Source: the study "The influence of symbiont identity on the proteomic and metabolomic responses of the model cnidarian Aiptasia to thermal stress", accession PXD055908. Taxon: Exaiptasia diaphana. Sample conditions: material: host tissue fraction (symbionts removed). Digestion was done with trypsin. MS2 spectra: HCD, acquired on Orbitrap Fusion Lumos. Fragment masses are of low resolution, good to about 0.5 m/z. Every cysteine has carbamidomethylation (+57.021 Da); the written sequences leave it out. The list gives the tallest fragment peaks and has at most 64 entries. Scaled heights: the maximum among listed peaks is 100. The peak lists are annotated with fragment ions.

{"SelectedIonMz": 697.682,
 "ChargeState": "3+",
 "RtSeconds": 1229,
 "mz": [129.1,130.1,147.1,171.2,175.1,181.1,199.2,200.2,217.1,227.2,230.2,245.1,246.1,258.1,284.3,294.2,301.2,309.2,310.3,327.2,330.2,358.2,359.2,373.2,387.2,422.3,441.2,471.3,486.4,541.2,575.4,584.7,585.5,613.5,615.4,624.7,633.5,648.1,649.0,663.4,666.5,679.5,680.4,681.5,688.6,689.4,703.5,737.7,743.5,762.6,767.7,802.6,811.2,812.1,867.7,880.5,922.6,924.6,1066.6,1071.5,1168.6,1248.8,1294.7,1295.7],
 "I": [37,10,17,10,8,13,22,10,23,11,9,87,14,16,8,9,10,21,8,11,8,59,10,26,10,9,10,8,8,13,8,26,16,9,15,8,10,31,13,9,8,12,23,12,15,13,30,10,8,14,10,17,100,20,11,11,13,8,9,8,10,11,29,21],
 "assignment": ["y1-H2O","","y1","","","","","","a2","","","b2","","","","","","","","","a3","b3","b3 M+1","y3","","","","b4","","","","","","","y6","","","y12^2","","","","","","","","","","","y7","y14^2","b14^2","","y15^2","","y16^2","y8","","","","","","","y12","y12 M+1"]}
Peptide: DELLPTQPTSEHKGGKPEQ
Match probability: 99%
Theoretical neutral mass: 2090.0280 Da
Explained intensity: 49%
Cleavages seen: 11 of 18
Peptide ends: one end was not made by the enzyme